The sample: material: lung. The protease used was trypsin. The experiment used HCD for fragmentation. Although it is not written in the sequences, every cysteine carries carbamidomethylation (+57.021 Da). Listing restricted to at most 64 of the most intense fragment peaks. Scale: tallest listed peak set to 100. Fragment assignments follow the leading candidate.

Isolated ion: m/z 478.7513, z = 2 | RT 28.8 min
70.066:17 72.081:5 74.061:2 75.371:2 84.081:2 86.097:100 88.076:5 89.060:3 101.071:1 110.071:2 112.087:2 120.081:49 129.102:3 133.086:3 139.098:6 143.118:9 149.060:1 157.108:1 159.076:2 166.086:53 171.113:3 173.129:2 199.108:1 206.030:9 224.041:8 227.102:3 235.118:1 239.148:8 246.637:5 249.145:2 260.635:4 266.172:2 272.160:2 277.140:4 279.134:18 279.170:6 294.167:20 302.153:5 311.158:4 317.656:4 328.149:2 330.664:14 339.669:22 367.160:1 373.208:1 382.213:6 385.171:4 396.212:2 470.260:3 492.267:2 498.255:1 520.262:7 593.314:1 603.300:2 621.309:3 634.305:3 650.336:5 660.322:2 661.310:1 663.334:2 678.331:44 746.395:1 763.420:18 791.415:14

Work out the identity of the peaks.
166.086 (y1+ +F) | 279.170 (y2+ +L) | 663.334 (y6+) | 294.167 (b2+ +RH) | 520.262 (b4+ +PE) | 260.635 (b4++) | 621.309 (b5+ +T) | 311.158 (b5++) | 678.331 (b6+ +G) | 339.669 (b6++) | 791.415 (b7+ +L) | 396.212 (b7++) | 277.140 (b2-NH3+) | 373.208 (b3-H2O+) | 603.300 (b5-H2O+) | 302.153 (b5-H2O++) | 660.322 (b6-H2O+) | 661.310 (b6-NH3+) | 330.664 (b6-H2O++) | 266.172 (a2+) | 492.267 (a4+) | 593.314 (a5+) | 650.336 (a6+) | 763.420 (a7+) | 143.118 (GL-CO internal) | 159.076 (TG internal) | 171.113 (GL internal) | 199.108 (PE-CO internal) | 227.102 (PE internal) | 235.118 (HP internal) | 272.160 (TGL internal) | 328.149 (PET internal) | 385.171 (PETG internal) | 498.255 (PETGL internal) | 70.066 (P immonium) | 74.061 (T immonium) | 86.097 (L/I immonium) | 110.071 (H immonium) | 112.087 (R-NH3 immonium) | 120.081 (F immonium)

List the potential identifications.
RHPETGLF (0.95)

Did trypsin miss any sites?
1 missed, following R1.